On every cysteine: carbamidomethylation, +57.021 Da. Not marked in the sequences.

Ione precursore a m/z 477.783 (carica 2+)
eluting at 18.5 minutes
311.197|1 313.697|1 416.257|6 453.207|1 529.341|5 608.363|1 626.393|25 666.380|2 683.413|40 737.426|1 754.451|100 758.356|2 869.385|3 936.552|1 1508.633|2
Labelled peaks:
- 754.451: y7+
- 683.413: y6+
- 626.393: y5+
- 416.257: y3+
- 529.341: y4+
- 313.697: y5++
- 737.426: y7-NH3+
Candidate: SIAGPIIQR, 0.99
PTMs: none; Chemical formula: C42H75N13O12; Bond coverage: 5 of 8; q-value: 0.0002; Species: Periconia digitata

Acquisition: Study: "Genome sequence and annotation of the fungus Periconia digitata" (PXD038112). The analysed material came from Periconia digitata. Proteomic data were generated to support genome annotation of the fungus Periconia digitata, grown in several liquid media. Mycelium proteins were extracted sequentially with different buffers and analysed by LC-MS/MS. Experimental condition: strain: Y3 (CNCM I-4278); material: mycelium. Digestion: trypsin. Data acquired on timsTOF Pro.